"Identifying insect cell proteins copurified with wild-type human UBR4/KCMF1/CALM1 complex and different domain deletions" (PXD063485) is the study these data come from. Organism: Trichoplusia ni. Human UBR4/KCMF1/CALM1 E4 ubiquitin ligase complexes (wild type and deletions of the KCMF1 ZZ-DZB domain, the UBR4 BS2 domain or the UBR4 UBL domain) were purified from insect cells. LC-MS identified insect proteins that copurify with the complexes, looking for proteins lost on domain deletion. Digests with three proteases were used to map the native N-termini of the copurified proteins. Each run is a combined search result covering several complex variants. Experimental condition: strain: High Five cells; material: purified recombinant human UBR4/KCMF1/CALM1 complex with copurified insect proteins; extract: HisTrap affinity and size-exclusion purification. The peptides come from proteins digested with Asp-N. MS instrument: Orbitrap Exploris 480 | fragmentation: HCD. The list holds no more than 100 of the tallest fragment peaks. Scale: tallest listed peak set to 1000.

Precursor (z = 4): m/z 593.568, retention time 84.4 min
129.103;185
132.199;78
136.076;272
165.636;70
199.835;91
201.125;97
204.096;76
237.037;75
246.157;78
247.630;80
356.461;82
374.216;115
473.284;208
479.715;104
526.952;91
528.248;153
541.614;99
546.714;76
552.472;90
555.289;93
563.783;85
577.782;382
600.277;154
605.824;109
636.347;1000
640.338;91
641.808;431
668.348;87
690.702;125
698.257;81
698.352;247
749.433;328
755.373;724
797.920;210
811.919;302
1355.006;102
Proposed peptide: DRNVDSRDPVQLNLLYVQAR
Posterior probability: 0.99
Lower-ranked matches: none
PTMs: none; Formula: C101H167N33O33; Bond coverage: 11 of 19; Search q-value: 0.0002; Protein's organism: Trichoplusia ni; Observed mass: 2370.243 Da
Annotated peaks:
136.08  imm. Y
246.16  y2
374.22  y3
473.28  y4
528.25  b9²⁺
541.61  b14³⁺
577.78  b10²⁺
600.28  b5
636.35  y5
641.81  b11²⁺
698.35  b12²⁺
749.43  y6
755.37  b13²⁺
811.92  b14²⁺